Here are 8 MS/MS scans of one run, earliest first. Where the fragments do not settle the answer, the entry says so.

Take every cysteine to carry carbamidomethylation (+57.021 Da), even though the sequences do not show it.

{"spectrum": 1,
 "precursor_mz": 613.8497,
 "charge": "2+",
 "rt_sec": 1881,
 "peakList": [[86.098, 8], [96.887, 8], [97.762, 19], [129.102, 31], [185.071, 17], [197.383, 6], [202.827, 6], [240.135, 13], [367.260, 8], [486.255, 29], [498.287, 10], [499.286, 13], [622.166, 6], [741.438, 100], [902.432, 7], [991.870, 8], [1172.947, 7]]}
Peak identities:
86.10	immonium L/I
129.10	y1-18
240.14	b2-18
486.26	b4
741.44	y6
Leading candidate: KEIDPPFRPK
Chance of being right: 60%

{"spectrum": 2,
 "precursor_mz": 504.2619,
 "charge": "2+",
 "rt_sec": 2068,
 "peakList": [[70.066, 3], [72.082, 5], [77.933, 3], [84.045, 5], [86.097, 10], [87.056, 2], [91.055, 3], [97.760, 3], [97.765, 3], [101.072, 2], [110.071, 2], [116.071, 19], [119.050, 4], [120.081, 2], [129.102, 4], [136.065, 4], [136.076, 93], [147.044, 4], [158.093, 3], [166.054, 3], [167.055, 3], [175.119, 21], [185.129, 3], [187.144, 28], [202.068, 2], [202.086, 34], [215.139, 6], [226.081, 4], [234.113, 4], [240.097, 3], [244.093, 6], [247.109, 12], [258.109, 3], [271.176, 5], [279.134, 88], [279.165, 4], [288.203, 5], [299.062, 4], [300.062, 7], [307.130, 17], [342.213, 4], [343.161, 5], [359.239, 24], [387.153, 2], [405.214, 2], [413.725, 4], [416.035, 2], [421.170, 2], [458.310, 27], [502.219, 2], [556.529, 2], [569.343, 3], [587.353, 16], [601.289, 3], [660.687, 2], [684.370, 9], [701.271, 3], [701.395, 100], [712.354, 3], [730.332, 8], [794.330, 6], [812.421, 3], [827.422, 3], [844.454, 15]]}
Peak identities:
72.08	immonium V
84.05	immonium E-18
86.10	immonium L/I
101.07	immonium Q
136.08	immonium Y
158.09	y1-17
175.12	y1
271.18	y2-17
288.20	y2
342.21	y3-17
359.24	y3
387.15	internal-EQE
413.73	y7-18^2
421.17	b3
458.31	y4
569.34	y5-18
587.35	y5
827.42	y7-17
844.45	y7
Leading candidate: YEQEVALR
Chance of being right: 99%
Precursor mass error: +0.9 ppm | Intensity explained: 37% | Cleavages seen: 6 of 7 | Stretches of unproven order: E2-Q3

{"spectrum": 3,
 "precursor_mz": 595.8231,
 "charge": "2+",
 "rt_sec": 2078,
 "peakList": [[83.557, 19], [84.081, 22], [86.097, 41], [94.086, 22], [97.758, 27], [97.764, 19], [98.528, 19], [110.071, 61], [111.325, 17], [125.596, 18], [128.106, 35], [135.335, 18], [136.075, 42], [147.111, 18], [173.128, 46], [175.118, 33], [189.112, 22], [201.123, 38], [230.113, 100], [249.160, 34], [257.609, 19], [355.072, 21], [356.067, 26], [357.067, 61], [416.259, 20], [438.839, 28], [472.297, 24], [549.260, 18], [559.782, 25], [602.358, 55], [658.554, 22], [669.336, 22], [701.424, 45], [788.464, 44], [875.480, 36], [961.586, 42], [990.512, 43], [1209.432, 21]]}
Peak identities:
86.10	immonium L/I
173.13	a2
175.12	y1
201.12	b2
416.26	y3
602.36	y5
701.42	y6
788.46	y7
875.48	y8
990.51	y9
Leading candidate: VTDSSVSVQLR
Chance of being right: 99%
Precursor mass error: +1.2 ppm | Intensity explained: 33% | Cleavages seen: 7 of 10 | Stretches of unproven order: V1-T2, S7-V8, Q9-L10

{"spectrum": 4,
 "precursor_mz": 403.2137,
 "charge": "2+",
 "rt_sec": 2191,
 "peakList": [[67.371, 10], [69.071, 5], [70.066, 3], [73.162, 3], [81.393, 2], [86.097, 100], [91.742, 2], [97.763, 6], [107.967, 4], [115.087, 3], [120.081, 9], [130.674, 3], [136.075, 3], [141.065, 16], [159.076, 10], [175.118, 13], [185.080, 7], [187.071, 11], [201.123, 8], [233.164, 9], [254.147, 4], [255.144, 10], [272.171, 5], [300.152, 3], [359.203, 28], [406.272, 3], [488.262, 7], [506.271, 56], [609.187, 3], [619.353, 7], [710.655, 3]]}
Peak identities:
70.07	immonium P
86.10	immonium L/I
120.08	immonium F
159.08	a2
175.12	y1
187.07	b2
300.15	b3
359.20	y3
488.26	y4-18
506.27	y4
619.35	y5
Leading candidate: GEIFPSR
Chance of being right: 85%
Other contenders: GEIFSPR - 5%
Precursor mass error: -0.2 ppm | Intensity explained: 69% | Cleavages seen: 4 of 6 | Stretches of unproven order: G1-E2, P5-S6

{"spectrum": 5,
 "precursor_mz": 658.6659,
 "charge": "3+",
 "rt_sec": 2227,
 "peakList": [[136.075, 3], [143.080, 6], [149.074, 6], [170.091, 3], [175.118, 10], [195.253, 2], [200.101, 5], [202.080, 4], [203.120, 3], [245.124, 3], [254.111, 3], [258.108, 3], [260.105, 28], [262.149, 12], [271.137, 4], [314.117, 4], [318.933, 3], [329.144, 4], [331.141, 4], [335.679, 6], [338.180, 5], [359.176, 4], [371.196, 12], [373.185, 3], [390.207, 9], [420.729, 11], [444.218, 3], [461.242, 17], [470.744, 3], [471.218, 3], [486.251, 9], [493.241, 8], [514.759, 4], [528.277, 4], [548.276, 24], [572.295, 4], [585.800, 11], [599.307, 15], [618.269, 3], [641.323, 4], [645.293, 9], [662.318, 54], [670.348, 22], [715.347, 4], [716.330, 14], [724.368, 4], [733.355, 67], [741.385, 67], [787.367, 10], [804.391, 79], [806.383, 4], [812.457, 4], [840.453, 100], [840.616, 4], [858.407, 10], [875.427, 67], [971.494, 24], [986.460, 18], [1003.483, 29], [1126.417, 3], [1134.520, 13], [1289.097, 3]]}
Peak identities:
143.08	internal-AA
175.12	y1
200.10	internal-AQ
202.08	internal-NS
245.12	y2-17
258.11	internal-QE
260.11	internal-MQ
262.15	y2
271.14	internal-QAA
329.14	internal-AQE
331.14	internal-MQA
335.68	b7^2
359.18	internal-VMQ
371.20	b8^2
373.19	y3-17
390.21	y3
420.73	b9^2
444.22	y4-17
461.24	y4
486.25	b10^2
493.24	y10-18^2
528.28	b5
548.28	y5
585.80	b12^2
599.31	b6
645.29	y6-17
662.32	y6
670.35	b7
715.35	y7-18
716.33	y7-17
733.36	y7
741.39	b8
787.37	y8-17
804.39	y8
812.46	a9
840.45	b9
858.41	y9-17
875.43	y9
971.49	b10
986.46	y10-17
1003.48	y10
1134.52	y11
Leading candidate: KAQEAAAAVMQAAANSAQSR
Chance of being right: 99%
Precursor mass error: +0.5 ppm | Intensity explained: 92% | Cleavages seen: 15 of 19 | Stretches of unproven order: K1-A5

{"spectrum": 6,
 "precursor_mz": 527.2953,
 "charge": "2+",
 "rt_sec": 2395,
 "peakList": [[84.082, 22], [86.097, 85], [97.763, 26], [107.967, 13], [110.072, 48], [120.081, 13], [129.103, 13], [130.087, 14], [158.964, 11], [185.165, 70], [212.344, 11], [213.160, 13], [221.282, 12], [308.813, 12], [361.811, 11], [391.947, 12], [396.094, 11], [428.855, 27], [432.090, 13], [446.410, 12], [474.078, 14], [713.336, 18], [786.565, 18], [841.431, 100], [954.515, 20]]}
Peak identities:
84.08	immonium K-17
86.10	immonium L/I
110.07	immonium H
185.17	a2
213.16	b2
713.34	y6
841.43	y7
954.52	y8
Leading candidate: VLKAQSDHR
Chance of being right: 90%
Precursor mass error: +3.2 ppm | Intensity explained: 61% | Cleavages seen: 3 of 8 | Stretches of unproven order: A4-R9

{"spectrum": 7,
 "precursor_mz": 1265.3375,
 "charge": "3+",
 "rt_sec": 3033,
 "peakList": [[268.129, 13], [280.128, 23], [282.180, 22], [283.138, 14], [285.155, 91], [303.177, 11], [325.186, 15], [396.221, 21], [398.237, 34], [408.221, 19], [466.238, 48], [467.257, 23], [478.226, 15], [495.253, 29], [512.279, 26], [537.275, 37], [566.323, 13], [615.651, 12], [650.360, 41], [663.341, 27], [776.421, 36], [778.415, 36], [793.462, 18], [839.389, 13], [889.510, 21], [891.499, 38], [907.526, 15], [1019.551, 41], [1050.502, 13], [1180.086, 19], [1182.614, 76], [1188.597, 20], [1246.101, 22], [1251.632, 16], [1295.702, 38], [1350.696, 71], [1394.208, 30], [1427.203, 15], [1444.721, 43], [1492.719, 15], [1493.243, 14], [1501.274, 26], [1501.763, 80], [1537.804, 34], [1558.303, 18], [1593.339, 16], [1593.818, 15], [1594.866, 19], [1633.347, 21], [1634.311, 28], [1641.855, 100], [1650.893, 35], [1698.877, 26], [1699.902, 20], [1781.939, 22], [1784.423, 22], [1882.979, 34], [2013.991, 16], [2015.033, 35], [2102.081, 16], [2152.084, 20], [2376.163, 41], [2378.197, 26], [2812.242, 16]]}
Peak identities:
268.13	b3-17
282.18	internal-PAL
283.14	internal-NPA
285.16	b3
303.18	y2
325.19	internal-LNP
396.22	internal-LNPA
398.24	b4
466.24	y3
495.25	b5-17
512.28	b5
537.28	y4
650.36	y5
663.34	b7-17
776.42	b8-17
778.42	y6
793.46	b8
889.51	b9-17
891.50	y7
1019.55	y8
1180.09	y19-17^2
1182.61	y9
1188.60	y19^2
1295.70	y10
1350.70	y22^2
1394.21	y23^2
1444.72	y24^2
1501.27	y25^2
1501.76	y25^2 isotope
1537.80	y12
1593.34	y27^2
1633.35	y28-17^2
1641.86	y28^2
1650.89	y13
1698.88	y29^2
1781.94	y14
1882.98	y15
2013.99	y16
2376.16	y19
Leading candidate: NIGLNPALLTSPINPQHMTMLNQLYQLQLAYQR
Chance of being right: 99%
Precursor mass error: +2.6 ppm | Intensity explained: 75% | Cleavages seen: 23 of 32 | Stretches of unproven order: N1-G3, A7-L8, P12-N14, P15-H17, N22-Q23, Q32-R33

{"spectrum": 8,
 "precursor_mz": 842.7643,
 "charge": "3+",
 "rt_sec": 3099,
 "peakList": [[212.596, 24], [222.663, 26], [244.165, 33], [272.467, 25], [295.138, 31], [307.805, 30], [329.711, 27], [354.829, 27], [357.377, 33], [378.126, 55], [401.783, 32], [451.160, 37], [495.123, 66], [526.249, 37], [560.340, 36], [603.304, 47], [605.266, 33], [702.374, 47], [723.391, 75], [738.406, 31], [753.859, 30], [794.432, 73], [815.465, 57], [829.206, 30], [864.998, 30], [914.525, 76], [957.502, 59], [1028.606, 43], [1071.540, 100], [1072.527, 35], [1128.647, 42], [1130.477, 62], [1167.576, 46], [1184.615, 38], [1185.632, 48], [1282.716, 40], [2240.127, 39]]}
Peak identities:
378.13	b3
526.25	internal-PEAVE
560.34	y5
605.27	b5
723.39	y6
794.43	y7
957.50	y8
1071.54	y9
1130.48	b10
1167.58	y10-17
1184.62	y10
Leading candidate: FDDLNPEAVEVLLNYAYTAQLK
Chance of being right: 90%
Precursor mass error: +0.8 ppm | Intensity explained: 38% | Cleavages seen: 9 of 21 | Stretches of unproven order: F1-D3, L4-N5, P6-E10, V11-L12, T18-K22

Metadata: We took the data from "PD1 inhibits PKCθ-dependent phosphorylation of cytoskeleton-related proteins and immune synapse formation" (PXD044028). The biological material was derived from Homo sapiens. CD4 T cells lysed in Triton buffer; anti-PKCθ immunoprecipitation on protein G beads; 1D SDS-PAGE, 6 gel regions in-gel trypsin digested; nanoLC C18 40 cm, Q Exactive Plus DDA top10 HCD; fractions merged in search. The sample: material: primary CD4 T cells; extract: anti-PKCθ immunoprecipitation. Digest: trypsin.